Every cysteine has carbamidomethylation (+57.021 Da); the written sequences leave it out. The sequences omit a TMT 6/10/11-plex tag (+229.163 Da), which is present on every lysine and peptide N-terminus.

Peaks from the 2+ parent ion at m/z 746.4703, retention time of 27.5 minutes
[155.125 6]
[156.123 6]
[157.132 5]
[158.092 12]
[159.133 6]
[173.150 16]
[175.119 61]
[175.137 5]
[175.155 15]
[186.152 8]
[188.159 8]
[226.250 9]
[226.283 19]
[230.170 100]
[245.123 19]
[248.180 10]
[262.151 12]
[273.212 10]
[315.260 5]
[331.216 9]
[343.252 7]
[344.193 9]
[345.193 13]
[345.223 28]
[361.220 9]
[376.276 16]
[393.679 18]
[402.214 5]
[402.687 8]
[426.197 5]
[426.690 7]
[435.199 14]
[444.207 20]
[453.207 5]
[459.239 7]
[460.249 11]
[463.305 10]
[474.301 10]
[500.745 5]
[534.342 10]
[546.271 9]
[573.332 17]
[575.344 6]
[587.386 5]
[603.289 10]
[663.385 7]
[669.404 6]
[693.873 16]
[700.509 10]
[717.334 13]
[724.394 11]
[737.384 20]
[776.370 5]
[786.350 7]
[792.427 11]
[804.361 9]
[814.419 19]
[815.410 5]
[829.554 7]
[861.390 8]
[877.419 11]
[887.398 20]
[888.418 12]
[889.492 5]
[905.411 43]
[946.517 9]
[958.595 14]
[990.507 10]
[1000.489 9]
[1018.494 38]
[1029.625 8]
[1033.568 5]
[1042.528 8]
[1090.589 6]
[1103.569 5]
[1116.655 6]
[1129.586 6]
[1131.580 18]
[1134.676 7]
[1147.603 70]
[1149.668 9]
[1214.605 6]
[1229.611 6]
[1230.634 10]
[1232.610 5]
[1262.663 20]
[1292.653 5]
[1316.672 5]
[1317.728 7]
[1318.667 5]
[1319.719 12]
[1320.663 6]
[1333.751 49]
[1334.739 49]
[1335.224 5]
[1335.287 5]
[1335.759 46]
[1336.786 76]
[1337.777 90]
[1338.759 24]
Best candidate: LKEEASK
Probability: 90%
Alternatives: nothing close
Chemical formula: C58[13C]12H121N12[15N]3O19 | Precursor mass error: -1.1 ppm | Bond coverage: 6 of 6 | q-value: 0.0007 | Order not shown by the fragments: none
Ions assigned: {"376.276": "y1", "463.305": "y2", "534.342": "y3", "663.385": "y4", "792.427": "y5", "1149.668": "y6", "575.344": "y6^2", "343.252": "b1", "700.509": "b2", "829.554": "b3", "958.595": "b4", "1029.625": "b5", "1116.655": "b6", "315.260": "a1", "230.170": "tag ion"}

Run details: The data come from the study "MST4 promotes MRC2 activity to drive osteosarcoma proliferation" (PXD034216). The biological source of the sample is Homo sapiens. The sample: strain: SaOS-2; material: osteosarcoma cells; tmt mix: MST4 overexpression and empty vector control, three replicates each. The peptides result from digestion with trypsin. How were the spectra acquired? On Orbitrap Fusion, using HCD.